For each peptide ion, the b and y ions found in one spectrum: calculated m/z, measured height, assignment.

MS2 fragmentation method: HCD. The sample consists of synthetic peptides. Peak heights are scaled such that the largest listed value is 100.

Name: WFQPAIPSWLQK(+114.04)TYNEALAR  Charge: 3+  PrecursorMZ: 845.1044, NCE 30
175.12 5 y1
246.16 6 y2
334.15 27 b2
359.24 2 y3
430.28 6 y4
462.21 19 b3
559.32 3 y5
590.31 5 y9²⁺
630.30 3 b5
654.34 3 y10²⁺
673.36 9 y6
710.88 4 y11²⁺
743.39 6 b6
803.92 8 y12²⁺
836.43 18 y7
847.44 2 y13²⁺
895.96 100 y14²⁺
937.47 25 y8
952.50 11 y15²⁺
1036.55 64 y17²⁺
1179.61 16 y9
1307.67 9 y10
1420.75 5 y11

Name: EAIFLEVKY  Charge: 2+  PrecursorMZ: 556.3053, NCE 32
182.08 24 y1
201.09 76 b2
310.18 100 y2
314.17 23 b3
326.19 1 y5²⁺
399.72 8 y6²⁺
409.24 52 y3
456.27 2 y7²⁺
461.24 5 b4
538.29 56 y4
574.32 7 b5
651.37 81 y5
703.37 3 b6
798.44 98 y6
911.52 24 y7
982.56 4 y8

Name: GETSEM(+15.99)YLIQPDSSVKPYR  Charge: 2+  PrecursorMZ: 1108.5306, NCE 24
175.12 6 y1
435.24 40 y3
563.33 13 y4
651.23 5 b6
814.29 6 b7
836.46 24 y7
856.94 12 y14²⁺
921.46 4 y15²⁺
927.38 22 b8
964.97 6 y16²⁺
1015.50 13 y17²⁺
1040.46 31 b9
1048.54 100 y9
1168.52 26 b10
1176.60 57 y10
1289.68 28 y11
1402.77 10 y12
1565.83 6 y13
1781.83 5 b16

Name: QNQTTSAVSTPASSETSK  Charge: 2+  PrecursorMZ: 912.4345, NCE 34
147.11 5 y1
234.14 10 y2
243.11 27 b2
335.19 16 y3
371.17 14 b3
464.24 7 y4
472.22 13 b4
551.27 16 y5
573.26 9 b5
638.30 24 y6
709.34 4 y7
731.33 2 b7
806.39 100 y8
907.44 21 y9
994.47 62 y10
1093.54 30 y11
1164.57 19 y12
1251.61 25 y13
1352.65 16 y14
1453.70 10 y15
1581.76 2 y16

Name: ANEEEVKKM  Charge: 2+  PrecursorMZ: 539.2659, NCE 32
150.06 46 y1
186.09 100 b2
278.15 68 y2
315.13 19 b3
406.25 63 y3
446.73 29 y7²⁺
503.75 55 y8²⁺
505.32 20 y4
634.36 41 y5
763.40 65 y6
892.44 55 y7

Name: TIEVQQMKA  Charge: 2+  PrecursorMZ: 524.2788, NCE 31
215.14 38 b2
218.15 8 y2
344.18 12 b3
349.19 6 y3
443.25 10 b4
477.25 7 y4
605.31 13 y5
704.38 26 y6
833.42 100 y7

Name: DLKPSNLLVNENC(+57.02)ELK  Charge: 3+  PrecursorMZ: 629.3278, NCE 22
147.11 8 y1
229.12 2 b2
260.20 5 y2
357.21 2 b3
384.72 33 b7²⁺
389.24 1 y3
441.26 47 b8²⁺
453.70 22 y7²⁺
490.79 15 b9²⁺
503.24 30 y8²⁺
549.27 5 y4
559.78 8 y9²⁺
612.34 4 b11²⁺
655.34 28 b6
663.31 17 y5
749.37 2 b13²⁺
765.39 4 y13²⁺
768.43 92 b7
792.36 18 y6
829.43 2 y14²⁺
881.51 57 b8
906.40 100 y7
980.58 11 b9
1005.47 71 y8
1118.55 6 y9

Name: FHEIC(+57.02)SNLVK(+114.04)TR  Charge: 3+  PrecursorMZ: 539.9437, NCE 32
175.12 8 y1
259.66 1 y3²⁺
276.17 20 y2
285.13 27 b2
309.19 7 y4²⁺
344.15 3 b5²⁺
365.73 2 y5²⁺
414.18 27 b3
444.69 3 b7²⁺
501.23 3 b8²⁺
518.30 100 y3
527.26 22 b4
617.37 96 y4
687.29 16 b5
730.46 24 y5
774.32 6 b6
844.50 7 y6
888.37 28 b7
931.53 5 y7
1001.45 9 b8
1091.56 2 y8
1100.52 1 b9

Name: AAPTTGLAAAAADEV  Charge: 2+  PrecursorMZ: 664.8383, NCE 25
118.09 36 y1
143.08 16 b2
247.13 29 y2
341.18 13 b4
362.16 33 y3
433.19 22 y4
504.23 36 y5
575.27 38 y6
612.34 91 b7
646.30 24 y7
683.37 80 b8
717.34 24 y8
754.41 93 b9
825.45 100 b10
896.48 53 b11
967.52 33 b12
988.49 11 y11
1082.55 29 b13
1211.59 18 b14

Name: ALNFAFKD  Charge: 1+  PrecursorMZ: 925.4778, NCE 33
185.13 21 b2
299.17 100 b3
409.21 40 y3
446.24 45 b4
480.25 36 y4
517.28 43 b5
627.31 21 y5
664.35 12 b6
741.36 17 y6

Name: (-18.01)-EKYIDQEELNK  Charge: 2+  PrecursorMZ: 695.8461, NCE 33
147.11 24 y1
240.13 100 b2
261.16 57 y2
374.24 30 y3
403.20 89 b3
503.28 17 y4
516.28 21 b4
631.31 11 b5
632.33 13 y5
759.37 2 b6
760.38 13 y6
875.41 40 y7
888.41 2 b7
988.49 17 y8
1017.45 4 b8
1130.54 2 b9
1151.56 11 y9
1244.58 1 b10

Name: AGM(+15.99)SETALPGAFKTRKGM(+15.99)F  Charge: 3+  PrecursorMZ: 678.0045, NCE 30
129.07 5 b2
166.09 13 y1
276.10 27 b3
363.13 9 b4
492.18 7 b5
515.78 4 y8²⁺
628.33 100 y11²⁺
654.34 4 y5
684.88 24 y12²⁺
720.40 35 y13²⁺
755.39 6 y6
770.92 76 y14²⁺
835.44 45 y15²⁺
878.96 83 y16²⁺
883.48 6 y7
952.47 5 y17²⁺
1030.55 4 y8
1158.61 4 y10
1255.66 27 y11